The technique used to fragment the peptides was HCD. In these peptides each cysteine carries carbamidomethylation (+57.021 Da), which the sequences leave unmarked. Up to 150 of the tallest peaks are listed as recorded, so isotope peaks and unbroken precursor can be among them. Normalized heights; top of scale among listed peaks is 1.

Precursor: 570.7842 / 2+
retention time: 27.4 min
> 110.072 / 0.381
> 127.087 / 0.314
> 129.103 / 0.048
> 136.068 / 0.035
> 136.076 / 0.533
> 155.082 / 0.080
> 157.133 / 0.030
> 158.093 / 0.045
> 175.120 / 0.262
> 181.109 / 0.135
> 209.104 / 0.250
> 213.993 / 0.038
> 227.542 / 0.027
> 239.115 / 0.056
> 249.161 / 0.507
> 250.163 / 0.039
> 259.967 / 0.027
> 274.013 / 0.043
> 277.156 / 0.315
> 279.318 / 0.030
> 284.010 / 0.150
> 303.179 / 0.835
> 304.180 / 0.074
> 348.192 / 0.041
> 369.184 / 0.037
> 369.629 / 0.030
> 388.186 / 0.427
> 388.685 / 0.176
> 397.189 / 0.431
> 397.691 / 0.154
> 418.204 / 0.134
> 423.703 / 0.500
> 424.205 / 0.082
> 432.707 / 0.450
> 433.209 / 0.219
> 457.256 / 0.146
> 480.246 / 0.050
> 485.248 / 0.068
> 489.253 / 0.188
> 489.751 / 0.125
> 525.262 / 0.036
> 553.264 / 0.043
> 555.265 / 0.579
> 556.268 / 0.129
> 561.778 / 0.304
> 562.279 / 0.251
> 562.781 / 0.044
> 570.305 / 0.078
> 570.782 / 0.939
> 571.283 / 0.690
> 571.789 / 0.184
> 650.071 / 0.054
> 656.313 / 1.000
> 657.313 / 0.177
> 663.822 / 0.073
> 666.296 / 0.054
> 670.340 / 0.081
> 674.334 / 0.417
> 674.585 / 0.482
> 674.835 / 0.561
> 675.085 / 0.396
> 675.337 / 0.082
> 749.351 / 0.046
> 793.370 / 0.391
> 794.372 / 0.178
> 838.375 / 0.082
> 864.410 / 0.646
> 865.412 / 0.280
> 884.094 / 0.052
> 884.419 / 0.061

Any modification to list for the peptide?
No, none.

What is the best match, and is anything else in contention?
YLAHTHDGAR, probability 99%

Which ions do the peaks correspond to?
y1 (175.12), y3 (303.18), y4 (418.20), y5 (555.27), y6 (656.31), y7 (793.37), y7(2+) (397.19), y8 (864.41), y8(2+) (432.71), y9(2+) (489.25), b2 (277.16), b3 (348.19), b4 (485.25), y1-17 (158.09), y7-18(2+) (388.19), y8-18(2+) (423.70), y9-18(2+) (480.25), a2 (249.16), a4 (457.26), parent-18(2+) (561.78), parent(2+) (570.78), internal-AH-28 (181.11), internal-AH (209.10), internal-HT (239.12), immonium H (110.07), immonium Y (136.08), a2 iso1 (250.16), y3 iso1 (304.18), y7-18(2+) iso1 (388.69), y7(2+) iso1 (397.69), y8-18(2+) iso1 (424.21), y8(2+) iso1 (433.21), y9(2+) iso1 (489.75), y5 iso1 (556.27), parent-18(2+) iso1 (562.28), parent-18(2+) iso2 (562.78), parent(2+) iso1 (571.28), parent(2+) iso2 (571.79), y6 iso1 (657.31), y7 iso1 (794.37), y8 iso1 (865.41)

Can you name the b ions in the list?
b2, b3 and b4.

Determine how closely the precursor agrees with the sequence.
The expected m/z is 570.7809, making the error +5.8 ppm.

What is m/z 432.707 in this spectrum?
For m/z 432.707, the assignment is y8(2+): the last 8 residues (AHTHDGAR), charge 2+.